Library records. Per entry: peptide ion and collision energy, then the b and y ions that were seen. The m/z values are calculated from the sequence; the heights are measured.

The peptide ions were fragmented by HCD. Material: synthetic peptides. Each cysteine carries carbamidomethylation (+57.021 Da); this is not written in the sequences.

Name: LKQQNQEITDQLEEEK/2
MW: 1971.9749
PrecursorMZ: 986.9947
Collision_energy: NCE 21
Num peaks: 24
242.186 21 b2
276.155 29 y2
370.245 11 b3
405.198 28 y3
534.241 24 y4
612.346 7 b5
647.325 11 y5
740.405 8 b6
775.383 65 y6
849.421 9 b14^2
866.405 100 y14^2
869.448 23 b7
890.410 27 y7
913.942 39 b15^2
930.453 17 y15^2
982.532 49 b8
991.458 71 y8
1083.579 9 b9
1104.542 26 y9
1198.606 67 b10
1233.584 26 y10
1361.643 7 y11
1439.749 10 b12
1475.686 8 y12

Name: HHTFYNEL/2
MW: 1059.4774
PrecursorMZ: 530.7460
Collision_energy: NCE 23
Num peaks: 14
132.102 15 y1
261.145 8 y2
275.125 11 b2
343.656 3 b5^2
375.187 7 y3
376.173 6 b3
400.677 41 b6^2
465.199 100 b7^2
523.241 19 b4
538.251 3 y4
685.319 1 y5
686.305 32 b5
800.347 47 b6
929.390 37 b7

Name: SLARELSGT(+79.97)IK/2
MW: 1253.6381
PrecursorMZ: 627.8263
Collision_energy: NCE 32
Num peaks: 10
147.113 100 y1
201.123 17 b2
260.197 50 y2
272.160 3 b3
428.262 5 b4
557.304 14 b5
585.264 5 y5
670.388 33 b6
757.420 29 b7
814.442 30 b8

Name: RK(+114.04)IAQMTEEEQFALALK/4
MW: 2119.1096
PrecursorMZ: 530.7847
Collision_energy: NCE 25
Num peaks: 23
147.113 28 y1
260.197 19 y2
331.234 36 y3
331.715 11 y6^2
356.217 13 b5^2
395.745 7 y7^2
421.737 10 b6^2
444.318 51 y4
472.261 12 b7^2
512.330 6 b3
515.355 73 y5
536.782 29 b8^2
583.367 7 b4
601.303 80 b9^2
662.424 100 y6
665.825 73 b10^2
711.426 17 b5
729.854 46 b11^2
790.482 28 y7
803.388 16 b12^2
842.466 16 b6
895.449 8 b14^2
943.514 7 b7

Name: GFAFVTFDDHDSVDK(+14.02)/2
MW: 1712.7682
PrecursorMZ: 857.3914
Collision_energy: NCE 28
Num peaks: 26
161.128 7 y1
205.097 27 b2
276.134 70 b3
423.203 29 b4
462.256 17 y4
472.701 2 y8^2
522.271 10 b5
546.236 5 y9^2
577.283 7 y5
596.759 19 y10^2
623.319 6 b6
646.294 15 y11^2
714.342 21 y6
719.828 22 y12^2
755.346 13 y13^2
828.881 2 y14^2
829.369 18 y7
944.396 26 y8
1091.464 39 y9
1137.500 2 b10
1192.512 100 y10
1252.527 3 b11
1291.580 40 y11
1438.627 10 b13
1509.686 3 y13
1553.654 2 b14

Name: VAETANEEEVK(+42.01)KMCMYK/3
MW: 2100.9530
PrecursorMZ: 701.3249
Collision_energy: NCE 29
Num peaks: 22
147.113 14 y1
171.113 83 b2
300.155 16 b3
310.176 16 y2
401.203 3 b4
430.695 2 y6^2
441.217 5 y3
601.247 15 y4
629.803 4 y9^2
694.325 14 y10^2
732.288 16 y5
758.846 17 y11^2
815.867 46 y12^2
851.386 56 y13^2
860.383 19 y6
901.910 72 y14^2
966.431 100 y15^2
1001.950 73 y16^2
1030.488 23 y7
1129.557 11 y8
1258.599 12 y9
1387.642 10 y10

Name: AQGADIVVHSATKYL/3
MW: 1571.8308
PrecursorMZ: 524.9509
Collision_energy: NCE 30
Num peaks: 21
132.102 11 y1
200.103 82 b2
257.124 16 b3
295.165 51 y2
410.222 19 y7^2
423.260 10 y3
446.238 1 b9^2
459.756 12 y8^2
509.290 26 y9^2
524.308 19 y4
525.272 48 b11^2
565.832 18 y10^2
623.346 20 y11^2
655.341 2 b7
658.864 9 y12^2
682.377 19 y6
687.375 100 y13^2
819.436 26 y7
918.504 20 y8
1017.573 11 y9
1130.657 2 y10

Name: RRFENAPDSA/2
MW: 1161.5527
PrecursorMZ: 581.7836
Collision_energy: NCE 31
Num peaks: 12
177.087 4 y2
352.185 5 b5^2
387.704 5 b6^2
389.167 11 y4
436.230 4 b7^2
460.204 2 y5
460.278 1 b3
493.744 100 b8^2
537.260 5 b9^2
589.320 2 b4
703.363 2 b5
774.401 3 b6